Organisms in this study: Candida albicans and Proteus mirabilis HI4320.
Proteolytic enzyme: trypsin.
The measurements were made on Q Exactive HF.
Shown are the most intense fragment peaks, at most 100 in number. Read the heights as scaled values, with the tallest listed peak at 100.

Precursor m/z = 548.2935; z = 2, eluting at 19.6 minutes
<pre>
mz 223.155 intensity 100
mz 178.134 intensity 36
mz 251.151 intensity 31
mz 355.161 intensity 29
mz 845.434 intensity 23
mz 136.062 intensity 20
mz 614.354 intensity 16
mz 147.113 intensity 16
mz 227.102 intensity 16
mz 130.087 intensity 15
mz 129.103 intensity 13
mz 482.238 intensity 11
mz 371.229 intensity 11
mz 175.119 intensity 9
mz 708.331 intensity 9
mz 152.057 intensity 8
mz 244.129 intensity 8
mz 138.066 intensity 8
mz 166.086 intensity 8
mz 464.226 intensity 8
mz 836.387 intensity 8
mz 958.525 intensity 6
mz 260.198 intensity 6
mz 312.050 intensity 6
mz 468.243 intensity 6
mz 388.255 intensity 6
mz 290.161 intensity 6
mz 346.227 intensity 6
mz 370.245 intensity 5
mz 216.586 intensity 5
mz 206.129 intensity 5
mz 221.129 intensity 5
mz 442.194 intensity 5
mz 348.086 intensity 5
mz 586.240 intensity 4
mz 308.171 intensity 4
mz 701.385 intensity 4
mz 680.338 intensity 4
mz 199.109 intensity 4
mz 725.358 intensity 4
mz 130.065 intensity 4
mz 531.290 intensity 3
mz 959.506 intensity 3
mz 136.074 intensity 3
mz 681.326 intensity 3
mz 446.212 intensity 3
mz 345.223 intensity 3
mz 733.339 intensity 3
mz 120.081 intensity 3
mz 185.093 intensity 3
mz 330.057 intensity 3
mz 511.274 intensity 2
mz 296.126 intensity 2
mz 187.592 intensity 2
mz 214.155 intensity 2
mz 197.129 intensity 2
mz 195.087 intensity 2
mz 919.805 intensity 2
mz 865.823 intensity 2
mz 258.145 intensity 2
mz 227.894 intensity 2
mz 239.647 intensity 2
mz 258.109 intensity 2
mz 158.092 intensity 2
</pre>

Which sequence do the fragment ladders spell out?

A neutral mass of 1094.572 Da follows from the precursor at m/z 548.2935 with charge 2+.

For the y series, read from the C-terminus and start from water plus a proton (19.018):
y1 147.113: +128.095 = K
y2 260.198: +113.085 = L/I
y3 388.255: +128.057 = Q
y5 614.354: +226.099 = a gap, perhaps E + P
y6 701.385: +87.031 = S
y8 845.434: +144.049 = a gap, perhaps G + S
y9 958.525: +113.091 = L/I
From the last y ion to the intact peptide (MH+): 137.05 = H

Reading the b ions from the N-terminus, with a proton (1.007) as the start:
b2 251.151: +250.144 = a gap, perhaps H + L/I
b3 308.171: +57.020 = G
b5 482.238: +174.067 = a mass that would fit S + S
b7 708.331: +226.093 = a gap, perhaps E + P
b8 836.387: +128.056 = Q
From the last b ion to the whole peptide (MH+ - H2O): 241.18 = a gap, perhaps K + L/I

The complement of y 701.385 lies 87.03 from b 308.171: S

Partial sequence: HLGSS[gap 226.093]QLK. Any L could be I.

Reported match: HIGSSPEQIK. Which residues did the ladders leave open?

The gap of 226.093 is PE, calculated 226.095.
Peptide mass: 1094.572 Da (calculated).

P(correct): 99%
Assignments: y1-18 at 129.103 | y1-17 at 130.087 | y1 at 147.113 | internal SP at 185.093 | internal PE-28 at 199.109 | a2 at 223.155 | internal PE at 227.102 | b2 at 251.151 | internal EQ at 258.109 | internal IGS at 258.145 | y2 at 260.198 | b3-18 at 290.161 | b3 at 308.171 | internal PEQ at 355.161 | y3-18 at 370.245 | y3-17 at 371.229 | y3 at 388.255 | internal SPEQ at 442.194 | b5-18 at 464.226 | internal PEQI at 468.243 | b5 at 482.238 | y5 at 614.354 | a7 at 680.338 | y6 at 701.385 | b7 at 708.331 | b8 at 836.387 | y8 at 845.434 | y9 at 958.525